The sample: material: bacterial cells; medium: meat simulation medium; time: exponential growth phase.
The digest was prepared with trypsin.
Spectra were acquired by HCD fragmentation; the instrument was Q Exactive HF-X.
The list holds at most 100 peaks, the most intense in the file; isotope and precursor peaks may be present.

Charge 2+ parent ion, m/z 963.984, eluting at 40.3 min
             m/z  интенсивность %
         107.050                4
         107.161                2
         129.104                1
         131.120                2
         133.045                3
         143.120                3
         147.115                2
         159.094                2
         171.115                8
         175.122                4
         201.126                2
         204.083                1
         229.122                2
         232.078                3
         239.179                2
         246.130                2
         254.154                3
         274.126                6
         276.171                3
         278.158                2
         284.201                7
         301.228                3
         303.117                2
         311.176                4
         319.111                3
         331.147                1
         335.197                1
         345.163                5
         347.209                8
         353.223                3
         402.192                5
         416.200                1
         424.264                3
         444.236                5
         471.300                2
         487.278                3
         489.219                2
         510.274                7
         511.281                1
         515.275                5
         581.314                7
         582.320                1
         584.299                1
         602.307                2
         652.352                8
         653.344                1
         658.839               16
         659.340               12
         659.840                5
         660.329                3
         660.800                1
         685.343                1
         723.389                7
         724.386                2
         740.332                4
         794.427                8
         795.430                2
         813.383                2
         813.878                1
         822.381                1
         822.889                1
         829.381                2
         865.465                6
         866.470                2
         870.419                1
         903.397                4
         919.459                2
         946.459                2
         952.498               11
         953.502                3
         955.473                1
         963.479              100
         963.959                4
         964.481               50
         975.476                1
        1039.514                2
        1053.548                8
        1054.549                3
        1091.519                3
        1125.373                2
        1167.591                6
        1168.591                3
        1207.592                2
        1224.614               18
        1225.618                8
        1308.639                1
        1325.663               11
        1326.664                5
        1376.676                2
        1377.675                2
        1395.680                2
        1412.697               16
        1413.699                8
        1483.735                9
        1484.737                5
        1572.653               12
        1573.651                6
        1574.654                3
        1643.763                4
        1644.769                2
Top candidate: AVIC(+57.02)ASTGNTSAAAAAYATR - firm
Modifications: carbamidomethylation on C4; Matched intensity: 48%; Taxon: Brochothrix thermosphacta; Precursor neutral mass: 1925.953 Da
Fragment annotation: 133.045 C(cam) immonium; 143.120 a_2; 171.115 b_2; 175.122 y_1; 204.083 int. C(+57.02)A-CO; 232.078 int. C(+57.02)A; 246.130 int. IC(+57.02)-CO; 274.126 int. IC(+57.02); 276.171 y_2; 284.201 b_3; 319.111 int. C(+57.02)AS; 345.163 int. IC(+57.02)A; 347.209 y_3; 444.236 b_4; 487.278 a_5; 510.274 y_4; 511.281 y_4 isotope; 515.275 b_5; 581.314 y_5; 582.320 y_5 isotope; 584.299 y_12^2+; 602.307 b_6; 652.352 y_6; 685.343 b_7-H2O; 723.389 y_7; 724.386 y_7 isotope; 794.427 y_8; 795.430 y_8 isotope; 813.383 y_17-H2O^2+; 813.878 y_17-H2O^2+ isotope; 822.381 y_17^2+; 822.889 y_17^2+ isotope; 865.465 y_9; 866.470 y_9 isotope; 870.419 y_18-NH3^2+; 919.459 y_19-H2O^2+; 952.498 y_10; 953.502 y_10 isotope; 975.476 b_10; 1053.548 y_11; 1054.549 y_11 isotope; 1167.591 y_12; 1168.591 y_12 isotope; 1207.592 y_13-NH3; 1224.614 y_13; 1225.618 y_13 isotope; 1308.639 y_14-NH3; 1325.663 y_14; 1326.664 y_14 isotope; 1395.680 y_15-NH3; 1412.697 y_15; 1413.699 y_15 isotope; 1483.735 y_16; 1484.737 y_16 isotope; 1643.763 y_17; 1644.769 y_17 isotope